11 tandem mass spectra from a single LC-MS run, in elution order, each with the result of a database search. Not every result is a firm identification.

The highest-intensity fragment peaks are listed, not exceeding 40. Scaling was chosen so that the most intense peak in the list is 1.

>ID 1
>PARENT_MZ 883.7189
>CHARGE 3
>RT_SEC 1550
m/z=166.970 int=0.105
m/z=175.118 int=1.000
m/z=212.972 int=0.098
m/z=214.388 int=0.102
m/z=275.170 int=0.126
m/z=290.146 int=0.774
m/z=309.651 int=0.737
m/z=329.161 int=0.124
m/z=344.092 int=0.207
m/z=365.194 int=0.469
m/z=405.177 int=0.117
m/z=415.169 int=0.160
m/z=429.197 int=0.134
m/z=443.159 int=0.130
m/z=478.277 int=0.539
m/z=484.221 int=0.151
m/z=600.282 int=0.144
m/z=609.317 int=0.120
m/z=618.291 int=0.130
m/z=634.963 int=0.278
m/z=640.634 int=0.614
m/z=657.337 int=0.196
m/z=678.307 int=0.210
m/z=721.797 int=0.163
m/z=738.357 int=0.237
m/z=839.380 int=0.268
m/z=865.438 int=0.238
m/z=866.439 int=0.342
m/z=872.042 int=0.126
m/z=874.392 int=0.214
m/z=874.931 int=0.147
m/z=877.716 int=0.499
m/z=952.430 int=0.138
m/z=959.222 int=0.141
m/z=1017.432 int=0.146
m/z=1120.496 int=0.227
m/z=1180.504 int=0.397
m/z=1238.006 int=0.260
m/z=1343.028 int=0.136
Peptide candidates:
#1 C(+39.99)EAVTADSRPHSPQYPHDGRDDR: toss-up, 40%
#2 another sequence or form: toss-up, 60%
Peak identities: y1 at 175.118; y2 at 290.146; y5²⁺ at 309.651; b3 at 344.092; y3 at 405.177; b4 at 443.159; y8²⁺ at 484.221; y5-H2O at 600.282; y5 at 618.291; y11²⁺ at 678.307; p-H2O³⁺ at 877.716; b21²⁺ at 1180.504; b22²⁺ at 1238.006

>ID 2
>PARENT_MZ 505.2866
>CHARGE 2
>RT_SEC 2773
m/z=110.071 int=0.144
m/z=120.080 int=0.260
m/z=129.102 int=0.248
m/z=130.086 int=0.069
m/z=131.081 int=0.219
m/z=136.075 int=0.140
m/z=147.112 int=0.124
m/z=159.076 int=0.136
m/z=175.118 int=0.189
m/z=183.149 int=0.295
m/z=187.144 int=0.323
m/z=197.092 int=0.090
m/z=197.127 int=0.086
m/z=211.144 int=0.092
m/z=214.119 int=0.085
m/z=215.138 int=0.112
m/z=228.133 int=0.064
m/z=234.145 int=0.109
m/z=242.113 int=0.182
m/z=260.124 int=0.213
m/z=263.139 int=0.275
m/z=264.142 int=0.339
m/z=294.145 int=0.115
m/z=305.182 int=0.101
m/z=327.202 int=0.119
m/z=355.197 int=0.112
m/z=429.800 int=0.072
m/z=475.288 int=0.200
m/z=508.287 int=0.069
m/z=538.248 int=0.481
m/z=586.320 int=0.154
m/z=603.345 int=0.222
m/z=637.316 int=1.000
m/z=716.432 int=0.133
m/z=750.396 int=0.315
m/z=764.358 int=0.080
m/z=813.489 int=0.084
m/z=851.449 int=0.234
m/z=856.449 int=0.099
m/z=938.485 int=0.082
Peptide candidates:
#1 VN(-17.03)PIQGLASK: likely, 70%
#2 another sequence or form: long shot, 30%
Peak identities: y1-H2O at 129.102; y1-NH3 at 130.086; y1 at 147.112; b2 at 197.092; y2 at 234.145; b3 at 294.145; y3 at 305.182; y5 at 475.288; y6-NH3 at 586.320; y6 at 603.345; y7 at 716.432; y8 at 813.489

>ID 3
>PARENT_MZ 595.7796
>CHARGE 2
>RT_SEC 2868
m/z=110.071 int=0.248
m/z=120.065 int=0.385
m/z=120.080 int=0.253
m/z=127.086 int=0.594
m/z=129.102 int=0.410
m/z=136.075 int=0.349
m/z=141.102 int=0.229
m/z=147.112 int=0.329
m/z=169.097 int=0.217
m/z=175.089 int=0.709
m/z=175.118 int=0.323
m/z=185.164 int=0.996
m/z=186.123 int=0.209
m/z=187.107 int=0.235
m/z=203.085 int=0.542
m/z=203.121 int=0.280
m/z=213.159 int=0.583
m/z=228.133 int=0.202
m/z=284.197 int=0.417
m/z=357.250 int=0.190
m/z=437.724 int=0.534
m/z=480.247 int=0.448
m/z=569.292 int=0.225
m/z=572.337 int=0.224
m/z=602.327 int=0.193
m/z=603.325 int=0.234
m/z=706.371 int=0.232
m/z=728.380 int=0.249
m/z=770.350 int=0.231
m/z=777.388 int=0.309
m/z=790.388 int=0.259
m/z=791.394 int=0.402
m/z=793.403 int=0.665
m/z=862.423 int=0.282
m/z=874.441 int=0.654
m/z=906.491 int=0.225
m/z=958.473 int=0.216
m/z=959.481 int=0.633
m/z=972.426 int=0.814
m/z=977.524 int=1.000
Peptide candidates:
#1 AMLGTHTMEVT: toss-up, 55%
#2 another sequence or form: toss-up, 45%
Peak identities: Imm-H at 110.071; y1 at 120.065; a2 at 175.089; b2 at 203.085; b9 at 972.426

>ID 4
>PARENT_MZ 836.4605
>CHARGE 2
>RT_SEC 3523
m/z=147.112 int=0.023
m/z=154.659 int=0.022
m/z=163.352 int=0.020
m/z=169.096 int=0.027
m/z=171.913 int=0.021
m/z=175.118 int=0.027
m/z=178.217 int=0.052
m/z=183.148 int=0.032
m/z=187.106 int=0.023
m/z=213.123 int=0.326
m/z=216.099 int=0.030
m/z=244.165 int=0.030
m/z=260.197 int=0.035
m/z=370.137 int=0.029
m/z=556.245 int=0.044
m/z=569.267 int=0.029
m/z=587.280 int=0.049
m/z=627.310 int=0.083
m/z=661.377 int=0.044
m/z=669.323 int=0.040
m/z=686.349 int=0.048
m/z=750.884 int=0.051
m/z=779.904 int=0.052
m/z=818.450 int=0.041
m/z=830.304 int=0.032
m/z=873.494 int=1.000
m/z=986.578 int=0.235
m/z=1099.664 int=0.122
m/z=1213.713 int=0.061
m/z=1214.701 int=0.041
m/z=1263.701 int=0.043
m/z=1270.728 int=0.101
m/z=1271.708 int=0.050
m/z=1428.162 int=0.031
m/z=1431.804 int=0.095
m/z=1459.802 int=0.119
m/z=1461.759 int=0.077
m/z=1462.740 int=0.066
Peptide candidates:
#1 VSSQGNLIPARPAPAPP: very likely, 90%
Peak identities: b2-H2O at 169.096; b2 at 187.106; y2 at 213.123; SQ internal at 216.099; b7-NH3 at 669.323; b7 at 686.349; y9 at 873.494; y10 at 986.578; y11 at 1099.664; y12 at 1213.713; y13 at 1270.728; a15 at 1431.804; b15 at 1459.802

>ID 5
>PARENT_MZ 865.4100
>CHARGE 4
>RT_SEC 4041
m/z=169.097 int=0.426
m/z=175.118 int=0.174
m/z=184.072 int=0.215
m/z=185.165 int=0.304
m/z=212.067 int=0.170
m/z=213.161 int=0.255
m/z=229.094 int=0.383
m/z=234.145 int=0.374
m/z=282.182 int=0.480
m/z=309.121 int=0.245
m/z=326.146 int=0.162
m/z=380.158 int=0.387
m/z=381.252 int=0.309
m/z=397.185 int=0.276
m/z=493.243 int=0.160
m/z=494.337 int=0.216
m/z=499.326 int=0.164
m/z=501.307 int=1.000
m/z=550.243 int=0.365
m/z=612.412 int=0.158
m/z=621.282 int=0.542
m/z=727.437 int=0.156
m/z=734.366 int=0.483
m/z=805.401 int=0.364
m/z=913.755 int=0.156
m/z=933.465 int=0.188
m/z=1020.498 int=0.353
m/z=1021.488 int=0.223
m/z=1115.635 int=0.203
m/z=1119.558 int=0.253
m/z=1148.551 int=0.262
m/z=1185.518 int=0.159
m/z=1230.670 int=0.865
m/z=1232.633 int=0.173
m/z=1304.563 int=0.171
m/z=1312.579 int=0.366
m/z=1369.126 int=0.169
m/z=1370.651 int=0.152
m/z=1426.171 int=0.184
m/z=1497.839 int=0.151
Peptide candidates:
#1 NNPAIVIIGN(-17.03)NGQIHYDHQNDGASQALASC(+57.02)QR: long shot, 10%
#2 NNPAIVIIGNN(-17.03)GQIHYDHQNDGASQALASC(+57.02)QR: long shot, 10%
#3 NNPAIVIIGNNGQIHYDHQN(-17.03)DGASQALASC(+57.02)QR: long shot, 10%
#4 NNPAIVIIGNNGQ(-17.03)IHYDHQNDGASQALASC(+57.02)QR: long shot, 5%
#5 another sequence or form: likely, 65%
Peak identities under the best match: PA internal at 169.097; y1 at 175.118; IV-CO internal at 185.165; b2-NH3 at 212.067; IV internal at 213.161; b2 at 229.094; PAI internal at 282.182; b3-NH3 at 309.121; b3 at 326.146; b4-NH3 at 380.158; PAIV internal at 381.252; b4 at 397.185; b5-NH3 at 493.243; PAIVI internal at 494.337; y4 at 550.243; y5 at 621.282; y6 at 734.366; y7 at 805.401; y8 at 933.465; y9 at 1020.498; y28³⁺ at 1021.488; y11 at 1148.551; y24²⁺ at 1312.579; y25²⁺ at 1369.126

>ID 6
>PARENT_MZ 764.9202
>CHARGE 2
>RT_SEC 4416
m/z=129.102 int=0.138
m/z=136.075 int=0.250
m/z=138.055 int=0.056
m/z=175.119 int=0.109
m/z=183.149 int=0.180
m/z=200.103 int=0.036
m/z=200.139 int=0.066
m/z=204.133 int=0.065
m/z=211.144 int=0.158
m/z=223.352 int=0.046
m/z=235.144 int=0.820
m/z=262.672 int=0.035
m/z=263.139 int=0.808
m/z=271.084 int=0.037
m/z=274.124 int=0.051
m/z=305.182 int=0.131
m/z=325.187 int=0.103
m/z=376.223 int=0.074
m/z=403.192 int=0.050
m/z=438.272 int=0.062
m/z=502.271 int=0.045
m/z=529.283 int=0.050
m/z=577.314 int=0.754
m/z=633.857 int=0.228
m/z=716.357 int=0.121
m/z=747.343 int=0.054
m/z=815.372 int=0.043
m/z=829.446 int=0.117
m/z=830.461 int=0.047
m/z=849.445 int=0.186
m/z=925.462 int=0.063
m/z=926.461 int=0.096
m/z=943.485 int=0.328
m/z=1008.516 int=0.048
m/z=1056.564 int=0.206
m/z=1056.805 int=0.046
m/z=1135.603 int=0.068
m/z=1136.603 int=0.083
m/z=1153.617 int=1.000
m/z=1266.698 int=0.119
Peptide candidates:
#1 YVLPLNID(-18.01)KADTGK: toss-up, 45%
#2 YVLPLNIDKAD(-18.01)TGK: toss-up, 40%
Peak identities under the best match: y1-H2O at 129.102; Imm-Y at 136.075; LP-CO internal at 183.149; KA internal at 200.139; y2 at 204.133; LP internal at 211.144; a2 at 235.144; b2 at 263.139; y3 at 305.182; PLN internal at 325.187; b3 at 376.223; LPLN internal at 438.272; y11²⁺ at 577.314; y12²⁺ at 633.857; y7 at 716.357; y8 at 829.446; y9-NH3 at 926.461; y9 at 943.485; y10 at 1056.564; y11-H2O at 1135.603; y11-NH3 at 1136.603; y11 at 1153.617; y12 at 1266.698

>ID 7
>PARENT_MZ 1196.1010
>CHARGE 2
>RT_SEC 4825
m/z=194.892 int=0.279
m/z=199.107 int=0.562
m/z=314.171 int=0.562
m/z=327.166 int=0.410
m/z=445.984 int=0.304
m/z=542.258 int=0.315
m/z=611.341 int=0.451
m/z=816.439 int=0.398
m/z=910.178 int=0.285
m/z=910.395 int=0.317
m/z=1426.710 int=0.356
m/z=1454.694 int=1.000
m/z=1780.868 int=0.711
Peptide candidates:
#1 SAPLYQRPGYYSAPQTPLSPTP: toss-up, 60%
#2 another sequence or form: toss-up, 40%
Peak identities: y2-H2O at 199.107; y3 at 314.171; PQT internal at 327.166; y6 at 611.341; b7 at 816.439; a13 at 1426.710; b13 at 1454.694; b16 at 1780.868

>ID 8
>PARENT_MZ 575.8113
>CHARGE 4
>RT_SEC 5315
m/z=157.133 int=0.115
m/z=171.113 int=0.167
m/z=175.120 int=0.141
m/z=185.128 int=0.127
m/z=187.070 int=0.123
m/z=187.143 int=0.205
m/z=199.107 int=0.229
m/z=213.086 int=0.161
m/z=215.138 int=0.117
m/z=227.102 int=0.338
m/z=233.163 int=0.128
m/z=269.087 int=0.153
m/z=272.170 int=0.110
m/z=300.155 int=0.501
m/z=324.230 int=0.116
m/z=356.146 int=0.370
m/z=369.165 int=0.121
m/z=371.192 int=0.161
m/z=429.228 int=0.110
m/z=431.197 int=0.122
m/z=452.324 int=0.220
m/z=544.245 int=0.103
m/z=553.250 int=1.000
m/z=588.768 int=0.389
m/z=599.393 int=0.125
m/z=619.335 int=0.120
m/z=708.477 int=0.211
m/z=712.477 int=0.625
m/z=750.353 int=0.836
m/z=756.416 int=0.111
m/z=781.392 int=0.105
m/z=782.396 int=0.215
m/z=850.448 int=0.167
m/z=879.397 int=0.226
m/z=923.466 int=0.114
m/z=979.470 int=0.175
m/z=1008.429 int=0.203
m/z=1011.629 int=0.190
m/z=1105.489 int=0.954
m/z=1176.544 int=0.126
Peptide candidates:
#1 FLKPLLIGELAPEEPSQD(-18.01)HGK: long shot, 25%
#2 FLKPLLIGELAPEEPS(-18.01)QDHGK: long shot, 10%
#3 another sequence or form: likely, 65%
Peak identities under the best match: LA-CO internal at 157.133; IG internal at 171.113; LA internal at 185.128; GE internal at 187.070; PE-CO internal at 199.107; PE internal at 227.102; a2 at 233.163; IGE internal at 300.155; PLL internal at 324.230; PEE internal at 356.146; y10³⁺ at 369.165; GELA internal at 371.192; y8-H2O²⁺ at 431.197; LKPL internal at 452.324; y10-H2O²⁺ at 544.245; y10²⁺ at 553.250; y11²⁺ at 588.768; b5 at 599.393; b6 at 712.477; y7 at 750.353; y8 at 879.397; y9 at 1008.429; b9 at 1011.629; y10 at 1105.489

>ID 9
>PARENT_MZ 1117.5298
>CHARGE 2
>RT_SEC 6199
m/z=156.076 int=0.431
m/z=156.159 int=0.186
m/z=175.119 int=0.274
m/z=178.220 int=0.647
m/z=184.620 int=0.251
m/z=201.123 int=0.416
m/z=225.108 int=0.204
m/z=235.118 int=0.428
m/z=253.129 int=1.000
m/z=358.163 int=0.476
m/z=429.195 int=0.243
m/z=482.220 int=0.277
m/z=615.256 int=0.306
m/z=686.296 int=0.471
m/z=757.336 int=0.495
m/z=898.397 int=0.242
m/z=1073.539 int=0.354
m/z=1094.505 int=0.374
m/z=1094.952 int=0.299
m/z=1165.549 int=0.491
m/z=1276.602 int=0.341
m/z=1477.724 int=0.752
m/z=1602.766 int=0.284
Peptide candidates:
#1 DLEAADAAALQAGNGEEEILPH: very likely, 90%
Peak identities: y1 at 156.076; a2 at 201.123; y2-H2O at 235.118; y2 at 253.129; b3 at 358.163; b4 at 429.195; b5-H2O at 482.220; b6 at 615.256; b7 at 686.296; b8 at 757.336; y10 at 1094.505; y11 at 1165.549; y14 at 1477.724; y16-NH3 at 1602.766

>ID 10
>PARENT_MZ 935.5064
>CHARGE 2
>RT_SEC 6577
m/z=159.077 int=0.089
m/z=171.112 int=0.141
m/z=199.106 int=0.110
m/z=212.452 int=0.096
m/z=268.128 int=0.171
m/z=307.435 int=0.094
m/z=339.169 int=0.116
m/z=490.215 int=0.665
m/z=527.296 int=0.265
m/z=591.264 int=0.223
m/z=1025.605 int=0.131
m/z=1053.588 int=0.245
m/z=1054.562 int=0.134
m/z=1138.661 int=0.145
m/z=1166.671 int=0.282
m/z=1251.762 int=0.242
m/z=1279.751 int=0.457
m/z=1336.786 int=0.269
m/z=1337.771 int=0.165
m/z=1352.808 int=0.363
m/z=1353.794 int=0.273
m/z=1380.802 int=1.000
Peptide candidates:
#1 RPLMVLGSQALLTPTSAD: toss-up, 60%
#2 another sequence or form: toss-up, 40%
Peak identities: SA internal at 159.077; LG internal at 171.112; TP internal at 199.106; y5 at 490.215; b10²⁺ at 527.296; y6 at 591.264; b10 at 1053.588; b11 at 1166.671; a12 at 1251.762; b12 at 1279.751; a13 at 1352.808; b13 at 1380.802

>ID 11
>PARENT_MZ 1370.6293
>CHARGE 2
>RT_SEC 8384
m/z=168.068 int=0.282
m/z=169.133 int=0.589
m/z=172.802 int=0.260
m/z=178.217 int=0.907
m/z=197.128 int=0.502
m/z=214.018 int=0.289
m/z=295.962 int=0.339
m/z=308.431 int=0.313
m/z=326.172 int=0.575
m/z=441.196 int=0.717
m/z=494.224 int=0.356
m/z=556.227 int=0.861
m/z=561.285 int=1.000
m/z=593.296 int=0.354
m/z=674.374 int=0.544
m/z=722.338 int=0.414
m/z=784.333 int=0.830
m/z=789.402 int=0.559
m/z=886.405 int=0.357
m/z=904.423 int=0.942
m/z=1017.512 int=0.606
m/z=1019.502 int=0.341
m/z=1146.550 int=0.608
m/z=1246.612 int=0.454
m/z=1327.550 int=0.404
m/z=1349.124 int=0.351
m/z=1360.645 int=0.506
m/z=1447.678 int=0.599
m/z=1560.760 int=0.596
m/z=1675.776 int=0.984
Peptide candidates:
#1 D(-18.01)GELPVEDDIDLSDVELDDLGKDEL: toss-up, 60%
#2 DGE(-18.01)LPVEDDIDLSDVELDDLGKDEL: long shot, 15%
#3 another sequence or form: long shot, 25%
Peak identities under the best match: PV-CO internal at 169.133; PV internal at 197.128; PVE internal at 326.172; PVED internal at 441.196; b5 at 494.224; PVEDD internal at 556.227; y5 at 561.285; b6 at 593.296; y6 at 674.374; b7 at 722.338; y7 at 789.402; y8-H2O at 886.405; y8 at 904.423; y9 at 1017.512; y10 at 1146.550; y12 at 1360.645; y13 at 1447.678; y14 at 1560.760; y15 at 1675.776

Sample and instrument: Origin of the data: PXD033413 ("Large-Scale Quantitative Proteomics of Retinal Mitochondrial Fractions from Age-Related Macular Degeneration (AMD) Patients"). The analysed material came from Homo sapiens. Sample conditions: material: retinal pigment epithelium, organelle-enriched fraction; clinical group: no AMD (Minnesota Grading System stage 1). Proteins were subjected to digestion with trypsin. The data come from Orbitrap Fusion Lumos.